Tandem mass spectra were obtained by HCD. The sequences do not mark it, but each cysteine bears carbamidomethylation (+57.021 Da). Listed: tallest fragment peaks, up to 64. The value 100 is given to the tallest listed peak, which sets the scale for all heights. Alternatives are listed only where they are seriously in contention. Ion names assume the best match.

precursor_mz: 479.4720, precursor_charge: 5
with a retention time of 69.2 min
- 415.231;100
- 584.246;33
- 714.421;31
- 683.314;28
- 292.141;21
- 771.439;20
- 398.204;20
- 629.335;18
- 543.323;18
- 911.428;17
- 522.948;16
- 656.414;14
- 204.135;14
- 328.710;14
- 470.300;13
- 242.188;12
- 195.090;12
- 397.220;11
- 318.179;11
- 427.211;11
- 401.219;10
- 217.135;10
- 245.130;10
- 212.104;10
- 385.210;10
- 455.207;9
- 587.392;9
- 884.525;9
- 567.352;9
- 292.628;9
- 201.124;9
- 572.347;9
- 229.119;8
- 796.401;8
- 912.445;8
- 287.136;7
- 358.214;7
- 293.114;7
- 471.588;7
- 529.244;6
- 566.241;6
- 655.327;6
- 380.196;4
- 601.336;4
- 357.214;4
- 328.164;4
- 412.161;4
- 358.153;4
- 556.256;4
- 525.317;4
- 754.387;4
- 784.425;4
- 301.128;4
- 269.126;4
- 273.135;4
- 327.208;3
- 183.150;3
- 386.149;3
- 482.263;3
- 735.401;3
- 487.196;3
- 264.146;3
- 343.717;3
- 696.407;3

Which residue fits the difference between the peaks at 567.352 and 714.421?
Observed difference: 147.069. Matching residue: phenylalanine (F). Residue mass: 147.068.

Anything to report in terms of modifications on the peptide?
No, none.

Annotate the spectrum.
204.135 -> y2+ +GK | 318.179 -> y3+ +N | 415.231 -> y4+ +P | 543.323 -> y5+ +K | 656.414 -> y6+ +L | 328.710 -> y6++ | 771.439 -> y7+ +D | 884.525 -> y8+ +L | 471.588 -> y12+++ | 735.401 -> y13++ +G | 522.948 -> y14+++ +P | 242.188 -> b2+ +LK | 470.300 -> b4+ +VE | 567.352 -> b5+ +P | 714.421 -> b6+ +F | 397.220 -> y4-H2O+ | 398.204 -> y4-NH3+ | 696.407 -> b6-H2O+ | 195.090 -> int. GH | 201.124 -> int. VE-CO | 212.104 -> int. PN | 217.135 -> int. PF-CO | 229.119 -> int. VE | 245.130 -> int. PF | 269.126 -> int. PNG | 292.141 -> int. PGH | 293.114 -> int. YE | 357.214 -> int. KVE | 358.153 -> int. GHY | 358.214 -> int. PFL | 455.207 -> int. PGHY | 487.196 -> int. GHYE | 529.244 -> int. HYEV | 584.246 -> int. PGHYE | 683.314 -> int. PGHYEV

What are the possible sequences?
#1 LKVEPFLPGHYEVLDLKPNGK: almost certain

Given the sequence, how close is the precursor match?
With a calculated m/z of 479.4704, the error comes to +3.4 ppm.

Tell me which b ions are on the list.
b2, b4, b5 and b6.

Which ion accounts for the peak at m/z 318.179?
The peak at m/z 318.179 is assigned to y3+, which represents the last 3 residues (NGK), charge 1+.

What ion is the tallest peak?
It is y4+ at m/z 415.231: the last 4 residues (PNGK), charge 1+.